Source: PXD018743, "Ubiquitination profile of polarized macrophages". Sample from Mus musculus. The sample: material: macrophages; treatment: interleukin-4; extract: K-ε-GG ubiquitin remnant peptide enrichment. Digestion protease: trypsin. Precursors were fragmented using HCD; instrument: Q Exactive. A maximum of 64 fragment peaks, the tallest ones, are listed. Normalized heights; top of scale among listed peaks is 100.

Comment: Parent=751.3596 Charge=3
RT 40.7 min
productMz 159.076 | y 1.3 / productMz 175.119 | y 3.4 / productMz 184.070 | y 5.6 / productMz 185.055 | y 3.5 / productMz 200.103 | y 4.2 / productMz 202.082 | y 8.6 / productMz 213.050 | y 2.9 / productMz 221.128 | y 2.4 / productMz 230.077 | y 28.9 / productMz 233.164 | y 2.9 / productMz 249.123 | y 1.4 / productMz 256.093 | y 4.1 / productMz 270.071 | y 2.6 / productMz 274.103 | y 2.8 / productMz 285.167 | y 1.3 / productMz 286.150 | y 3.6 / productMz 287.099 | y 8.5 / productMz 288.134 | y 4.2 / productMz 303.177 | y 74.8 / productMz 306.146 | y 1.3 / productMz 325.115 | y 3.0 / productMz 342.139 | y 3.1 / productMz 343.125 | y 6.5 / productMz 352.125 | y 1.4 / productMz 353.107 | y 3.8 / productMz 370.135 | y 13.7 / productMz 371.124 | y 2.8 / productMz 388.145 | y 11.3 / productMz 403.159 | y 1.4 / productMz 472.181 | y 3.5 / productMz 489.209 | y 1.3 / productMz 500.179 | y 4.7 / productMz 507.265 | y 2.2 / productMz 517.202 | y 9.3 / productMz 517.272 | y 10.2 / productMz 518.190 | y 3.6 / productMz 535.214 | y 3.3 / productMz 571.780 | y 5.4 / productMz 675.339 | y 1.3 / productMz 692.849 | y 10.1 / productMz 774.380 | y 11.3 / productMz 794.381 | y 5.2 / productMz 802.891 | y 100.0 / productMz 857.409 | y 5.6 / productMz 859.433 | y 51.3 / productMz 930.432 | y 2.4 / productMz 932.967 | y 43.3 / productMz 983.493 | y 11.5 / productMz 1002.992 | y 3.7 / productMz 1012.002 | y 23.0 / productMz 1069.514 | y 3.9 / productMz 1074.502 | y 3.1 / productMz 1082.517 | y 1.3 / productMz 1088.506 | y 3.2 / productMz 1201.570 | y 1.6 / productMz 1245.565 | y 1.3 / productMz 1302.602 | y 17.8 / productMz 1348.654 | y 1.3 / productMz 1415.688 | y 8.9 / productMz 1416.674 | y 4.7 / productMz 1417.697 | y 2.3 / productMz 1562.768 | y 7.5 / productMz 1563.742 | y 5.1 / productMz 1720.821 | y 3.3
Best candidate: NDGTFIGYK[GG]ERPQDVDQR
Confidence: near certain, 99%
Alternatives: -
Modified residues: a diglycine remnant of ubiquitin on K9 | Calculated monoisotopic mass: 2251.0618 Da | Mass error: -2.1 ppm | Explained intensity: 81% | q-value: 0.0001 | Protein's organism: Mus musculus | Measured neutral mass: 2251.057 Da | Order not shown by the fragments: P12-D14, V15-D16
Annotation:
- 175.119: y(1)
- 303.177: y(2)
- 517.272: y(4)
- 857.409: y(7)
- 507.265: y(8)²⁺
- 571.780: y(9)²⁺
- 692.849: y(10)²⁺
- 774.380: y(11)²⁺
- 802.891: y(12)²⁺
- 859.433: y(13)²⁺
- 932.967: y(14)²⁺
- 983.493: y(15)²⁺
- 1012.002: y(16)²⁺
- 1069.514: y(17)²⁺
- 230.077: b(2)
- 287.099: b(3)
- 388.145: b(4)
- 535.214: b(5)
- 285.167: y(2)-H2O
- 286.150: y(2)-NH3
- 794.381: y(12)-NH3²⁺
- 1002.992: y(16)-H2O²⁺
- 213.050: b(2)-NH3
- 270.071: b(3)-NH3
- 370.135: b(4)-H2O
- 371.124: b(4)-NH3
- 517.202: b(5)-H2O
- 518.190: b(5)-NH3
- 202.082: a(2)
- 159.076: internal GT
- 221.128: internal TF-CO
- 249.123: internal TF
- 256.093: internal DGT-H2O
- 274.103: internal DGT
- 288.134: internal GTF-H2O
- 306.146: internal GTF